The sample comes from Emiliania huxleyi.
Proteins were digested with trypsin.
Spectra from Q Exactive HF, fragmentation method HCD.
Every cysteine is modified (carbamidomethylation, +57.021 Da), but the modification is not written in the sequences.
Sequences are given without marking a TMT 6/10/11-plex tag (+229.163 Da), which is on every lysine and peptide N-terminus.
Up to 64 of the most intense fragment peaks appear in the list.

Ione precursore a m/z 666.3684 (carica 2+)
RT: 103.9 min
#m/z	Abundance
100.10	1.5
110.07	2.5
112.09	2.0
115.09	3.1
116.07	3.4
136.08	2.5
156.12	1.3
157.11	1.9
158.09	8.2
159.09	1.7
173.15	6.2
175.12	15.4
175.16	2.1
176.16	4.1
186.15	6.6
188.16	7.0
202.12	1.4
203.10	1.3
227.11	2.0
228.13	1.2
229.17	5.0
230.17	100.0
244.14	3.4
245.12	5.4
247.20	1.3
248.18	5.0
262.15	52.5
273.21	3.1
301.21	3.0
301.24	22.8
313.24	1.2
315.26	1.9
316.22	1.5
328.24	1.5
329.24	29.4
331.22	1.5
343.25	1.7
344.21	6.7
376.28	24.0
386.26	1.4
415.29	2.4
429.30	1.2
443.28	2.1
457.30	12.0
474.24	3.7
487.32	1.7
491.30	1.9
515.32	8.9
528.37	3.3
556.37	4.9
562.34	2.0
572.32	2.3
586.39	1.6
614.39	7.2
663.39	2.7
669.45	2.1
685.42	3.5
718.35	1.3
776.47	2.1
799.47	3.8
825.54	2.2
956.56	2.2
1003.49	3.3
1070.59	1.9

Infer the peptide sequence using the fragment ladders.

The precursor, m/z 666.3684 with charge state 2+, has neutral mass 1330.722 Da.

y series, reading in from the C-terminus, initial value water plus a proton (19.018):
y1 175.12: +156.10 = R
y2 262.15: +87.03 = S
y(n) 718.35: +456.20 = unidentified residues
y(n) 1003.49: +285.14 = tentatively E + R, or V + W, order unknown
Delta mass, final y ion to intact peptide (MH+): 328.24 = V with the terminal +229.16

Reading the b ions from the N-terminus, with a proton (1.007) as the start:
b1 329.24: +328.23 = V with the terminal +229.16
b2 515.32: +186.08 = W
b3 614.39: +99.07 = V
b4 685.42: +71.03 = A
b5 799.47: +114.05 = N
b(n) 1070.59: +271.12 = tentatively D + R, order unknown
From the end of the b ladder to the whole peptide (MH+, less water): 243.13 = tentatively R + S, order unknown

That gives VWVAN<271.12>SR; these steps do not settle the rest.

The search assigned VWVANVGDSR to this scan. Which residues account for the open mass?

271.12 = VGD (calculated 271.117)
Calculated mass 1330.720 Da; observed 1330.722 Da.

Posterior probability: 99%
Fragment matches:
230.17,intact tag
262.15,y2+
329.24,b1+
301.24,a1+
175.12,y1+
515.32,b2+
158.09,y1-NH3+
614.39,b3+
245.12,y2-NH3+
799.47,b5+
685.42,b4+
244.14,y2-H2O+
1003.49,y9+
112.09,R-NH3 immonium
157.11,y1-H2O+
1070.59,b8+
487.32,a2+
159.09,W immonium
586.39,a3+
718.35,y7+